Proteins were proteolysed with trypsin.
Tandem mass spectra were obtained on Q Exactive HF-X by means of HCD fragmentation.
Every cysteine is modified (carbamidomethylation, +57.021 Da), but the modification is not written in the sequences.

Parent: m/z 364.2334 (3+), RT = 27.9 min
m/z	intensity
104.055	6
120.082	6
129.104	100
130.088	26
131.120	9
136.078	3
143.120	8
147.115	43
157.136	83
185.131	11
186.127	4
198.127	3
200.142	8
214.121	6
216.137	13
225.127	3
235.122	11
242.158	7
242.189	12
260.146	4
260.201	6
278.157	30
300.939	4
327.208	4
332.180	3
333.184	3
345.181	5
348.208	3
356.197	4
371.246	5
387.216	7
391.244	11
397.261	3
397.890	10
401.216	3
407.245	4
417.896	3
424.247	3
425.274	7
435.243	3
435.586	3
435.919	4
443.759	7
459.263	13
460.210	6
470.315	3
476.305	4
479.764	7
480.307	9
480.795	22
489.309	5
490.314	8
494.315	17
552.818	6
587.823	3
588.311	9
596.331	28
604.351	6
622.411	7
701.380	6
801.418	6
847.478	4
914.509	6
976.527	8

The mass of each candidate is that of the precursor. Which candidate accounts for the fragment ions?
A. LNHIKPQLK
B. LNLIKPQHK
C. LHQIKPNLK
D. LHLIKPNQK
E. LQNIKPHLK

Candidate E.

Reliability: near certain, 99%
Ion assignments: y1-H2O+ 129.104, y1-NH3+ 130.088, y1+ 147.115, b2-NH3+ 225.127, y2-H2O+ 242.189, y2+ 260.201, b3+ 356.197, y3+ 397.261, b7-H2O++ 407.245, y7++ 425.274, y4-H2O+ 476.305, y8-NH3++ 480.795, y8++ 489.309, y4+ 494.315, y5+ 622.411